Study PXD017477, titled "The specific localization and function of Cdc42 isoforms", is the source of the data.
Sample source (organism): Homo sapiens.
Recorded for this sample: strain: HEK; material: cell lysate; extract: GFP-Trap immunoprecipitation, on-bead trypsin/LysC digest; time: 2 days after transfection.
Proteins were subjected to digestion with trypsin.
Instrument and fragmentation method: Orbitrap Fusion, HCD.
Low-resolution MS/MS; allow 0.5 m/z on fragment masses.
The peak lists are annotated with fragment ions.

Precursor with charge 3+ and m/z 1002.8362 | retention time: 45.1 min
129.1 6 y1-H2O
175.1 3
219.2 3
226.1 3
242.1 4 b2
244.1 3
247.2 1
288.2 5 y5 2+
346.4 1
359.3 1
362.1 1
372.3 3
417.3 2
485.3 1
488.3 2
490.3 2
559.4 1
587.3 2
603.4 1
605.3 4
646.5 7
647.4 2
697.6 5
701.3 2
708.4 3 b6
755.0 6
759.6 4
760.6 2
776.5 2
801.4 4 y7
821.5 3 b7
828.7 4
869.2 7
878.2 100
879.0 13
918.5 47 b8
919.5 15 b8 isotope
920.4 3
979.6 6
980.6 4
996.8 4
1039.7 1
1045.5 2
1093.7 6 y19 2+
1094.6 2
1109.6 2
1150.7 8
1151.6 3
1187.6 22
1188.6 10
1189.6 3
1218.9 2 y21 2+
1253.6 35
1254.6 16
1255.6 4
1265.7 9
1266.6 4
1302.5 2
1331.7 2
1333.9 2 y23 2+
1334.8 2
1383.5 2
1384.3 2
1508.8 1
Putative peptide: LQVTEHLPEKIESSLQEDEPENDAKK (confidence 99%)
Mods: none; Molecular formula: C128H208N34O49; Explained intensity: 22%; Backbone bonds with an ion: 8 of 25; From protein: Complex I assembly factor TIMMDC1, mitochondrial (TIMMDC1, Q9NPL8); Protein positions: 240-265; Observed mass: 3005.487 Da; Stretches of unproven order: L1-Q2, T4-E5, E9-E19, P20-E21, N22-K26